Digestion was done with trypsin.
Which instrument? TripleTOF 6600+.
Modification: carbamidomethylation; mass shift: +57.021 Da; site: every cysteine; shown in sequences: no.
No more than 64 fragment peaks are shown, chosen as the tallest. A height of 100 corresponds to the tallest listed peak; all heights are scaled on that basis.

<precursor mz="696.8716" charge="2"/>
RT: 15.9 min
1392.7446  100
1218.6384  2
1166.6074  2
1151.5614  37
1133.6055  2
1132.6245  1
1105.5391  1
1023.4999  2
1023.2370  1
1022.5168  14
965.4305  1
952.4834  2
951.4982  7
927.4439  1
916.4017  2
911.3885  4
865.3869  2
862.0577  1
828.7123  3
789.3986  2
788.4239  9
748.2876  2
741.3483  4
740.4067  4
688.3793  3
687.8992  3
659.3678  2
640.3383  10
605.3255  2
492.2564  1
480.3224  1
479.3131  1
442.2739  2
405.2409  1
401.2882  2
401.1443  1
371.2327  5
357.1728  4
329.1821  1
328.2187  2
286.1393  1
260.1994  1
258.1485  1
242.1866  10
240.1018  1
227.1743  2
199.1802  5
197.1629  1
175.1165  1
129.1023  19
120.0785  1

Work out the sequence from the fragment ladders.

At charge 2+, a precursor m/z of 696.8716 gives a neutral mass of 1391.729 Da.

y ladder (C-terminus first), start = water + proton (19.018):
y1 175.1165: +156.0987 = R
y3 401.2882: +226.1717 = a mass that would fit L/I + L/I
y5 659.3678: +258.0796 = a mass that would fit E + E
y6 788.4239: +129.0561 = E
y8 1022.5168: +234.0929 = tentatively A + Y, or F + S, or H + P, order unknown
y9 1151.5614: +129.0446 = E
From the last y ion up to MH+: 241.17 = tentatively K + L/I, order unknown

The b series is read from the N-terminus and starts from a proton (1.007):
b2 242.1866: +241.1793 = tentatively K + L/I, order unknown
b3 371.2327: +129.0461 = E
b4 442.2739: +71.0412 = A
b5 605.3255: +163.0516 = Y
b(n) 1105.5391: +500.2136 = a gap, not read here
b(n) 1218.6384: +113.0993 = L/I
Delta (MH+ - H2O - last b): 156.09 = R

Given the precursor mass, the b ion at 1105.5391 and the y ion at 401.2882 break bonds that are 113.08 apart: L/I

These singly charged ions give only part of the sequence: [241.1793 Da]EAYE[258.0796 Da]LLR. Any L could be I.

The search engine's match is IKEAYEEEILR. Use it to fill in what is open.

Gap 241.1793 -> IK (241.179)
Gap 258.0796 -> EE (258.085)
Calculated mass 1391.730 Da; observed 1391.729 Da.

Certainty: 99%
Ions assigned: y1 at 175.1165; y3 at 401.2882; y5 at 659.3678; y6 at 788.4239; y8 at 1022.5168; y9 at 1151.5614; y10^2 at 640.3383; b2 at 242.1866; b3 at 371.2327; b4 at 442.2739; b5 at 605.3255; b9 at 1105.5391; b10 at 1218.6384; parent at 1392.7446; internal KEA at 329.1821